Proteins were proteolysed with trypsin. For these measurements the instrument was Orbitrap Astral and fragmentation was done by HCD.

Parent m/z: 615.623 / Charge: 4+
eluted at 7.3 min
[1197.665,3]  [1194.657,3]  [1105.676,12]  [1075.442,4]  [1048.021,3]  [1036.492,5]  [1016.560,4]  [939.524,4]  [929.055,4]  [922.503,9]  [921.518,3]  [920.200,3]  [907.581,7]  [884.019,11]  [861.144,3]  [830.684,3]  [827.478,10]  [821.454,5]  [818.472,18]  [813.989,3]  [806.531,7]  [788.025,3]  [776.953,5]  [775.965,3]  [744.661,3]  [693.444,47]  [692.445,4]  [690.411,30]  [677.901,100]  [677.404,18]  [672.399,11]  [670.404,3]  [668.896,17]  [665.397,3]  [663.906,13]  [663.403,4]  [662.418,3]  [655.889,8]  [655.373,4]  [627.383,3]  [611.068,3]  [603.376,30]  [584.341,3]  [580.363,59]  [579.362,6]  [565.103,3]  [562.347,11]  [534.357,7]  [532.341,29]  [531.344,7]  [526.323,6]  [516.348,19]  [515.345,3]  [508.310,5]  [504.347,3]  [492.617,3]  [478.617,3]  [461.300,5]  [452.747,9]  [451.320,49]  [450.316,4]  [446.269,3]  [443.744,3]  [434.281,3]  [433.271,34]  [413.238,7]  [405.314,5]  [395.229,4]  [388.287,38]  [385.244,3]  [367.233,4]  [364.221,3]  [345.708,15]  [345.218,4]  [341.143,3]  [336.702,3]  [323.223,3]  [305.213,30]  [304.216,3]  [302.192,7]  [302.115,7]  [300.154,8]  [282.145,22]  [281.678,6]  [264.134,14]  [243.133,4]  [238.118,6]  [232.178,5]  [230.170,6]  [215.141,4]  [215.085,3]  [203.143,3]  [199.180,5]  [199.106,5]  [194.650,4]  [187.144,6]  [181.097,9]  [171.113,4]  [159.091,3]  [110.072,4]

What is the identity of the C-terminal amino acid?
Lysine [K].

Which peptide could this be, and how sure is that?
(tmtpro)-QVASMTK(tmtpro)PTTIIEK(tmtpro)
How sure: 99%
Runners-up: -

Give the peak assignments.
171.113 -> int VA, 181.097 -> int PT-H2O, 187.144 -> int TI-CO, 199.106 -> int PT, 215.141 -> int TI, 243.133 -> int IE, 281.678 -> y2-H2O++, 282.145 -> int PTT-H2O, 300.154 -> int PTT, 305.213 -> whole tag, 413.238 -> int PTTI, 433.271 -> b1, 451.320 -> y1, 504.347 -> a2, 516.348 -> int TK(tmtpro)-H2O, 526.323 -> int PTTII, 532.341 -> b2, 534.357 -> int TK(tmtpro), 562.347 -> y2-H2O, 580.363 -> y2, 603.376 -> b3, 662.418 -> a4, 665.397 -> int MTK(tmtpro), 668.896 -> b7-H2O++, 672.399 -> b4-H2O, 677.901 -> b7++, 690.411 -> b4, 693.444 -> y3, 776.953 -> b9++, 806.531 -> y4, 818.472 -> b10-H2O++, 821.454 -> b5, 827.478 -> b10++, 884.019 -> b11++, 907.581 -> y5, 922.503 -> b6, 929.055 -> y11++, 1105.676 -> y7

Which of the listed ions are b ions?
b1, b2, b3, b4, b5, b6, b7, b9, b10 and b11.

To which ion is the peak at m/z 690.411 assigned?
That peak, m/z 690.411, is b4: the first 4 residues (QVAS), charge 1+.

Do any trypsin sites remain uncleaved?
No missed cleavages.

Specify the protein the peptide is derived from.
Fatty acid-binding protein, heart (FABP3, P05413), residues 32 to 45.